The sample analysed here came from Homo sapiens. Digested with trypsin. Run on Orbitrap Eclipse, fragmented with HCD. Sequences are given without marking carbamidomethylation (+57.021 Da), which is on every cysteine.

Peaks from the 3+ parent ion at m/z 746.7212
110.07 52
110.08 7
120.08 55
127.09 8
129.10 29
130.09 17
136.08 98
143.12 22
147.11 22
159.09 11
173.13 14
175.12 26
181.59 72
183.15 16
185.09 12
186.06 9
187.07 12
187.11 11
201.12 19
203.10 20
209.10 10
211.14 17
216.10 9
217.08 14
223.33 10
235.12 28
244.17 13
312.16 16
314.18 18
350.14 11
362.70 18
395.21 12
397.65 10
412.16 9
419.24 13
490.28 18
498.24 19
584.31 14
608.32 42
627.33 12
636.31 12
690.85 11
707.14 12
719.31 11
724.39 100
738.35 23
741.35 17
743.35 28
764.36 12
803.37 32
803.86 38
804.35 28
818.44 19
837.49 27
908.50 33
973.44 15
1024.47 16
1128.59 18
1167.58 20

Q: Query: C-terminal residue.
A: Arginine [R].

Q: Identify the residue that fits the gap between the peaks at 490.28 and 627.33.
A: The distance between the peaks is 137.05, which fits the residue mass of histidine (H), 137.06.

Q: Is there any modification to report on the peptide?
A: No, none to report.

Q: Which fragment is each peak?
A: y1 175.12; y3 419.24; y4 490.28; y5 627.33; y5^2 314.18; y6 724.39; y6^2 362.70; y7 837.49; y8 908.50; y10 1128.59; b4 395.21; b6 608.32; b8 818.44; b11 1167.58; a2 129.10; int. VT-CO 173.13; int. PI-CO 183.15; int. EG 187.07; int. VT 201.12; int. HA 209.10; int. PI 211.14; int. PH 235.12; int. YEG 350.14; Imm-H 110.07; Imm-Y 136.08

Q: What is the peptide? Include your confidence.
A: GVTHNVPIYEGYALPHAIMR
Match confidence: 0.99

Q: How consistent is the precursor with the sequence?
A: The error is +0.1 ppm, given a calculated m/z of 746.7211.

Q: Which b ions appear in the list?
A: b4, b6, b8 and b11.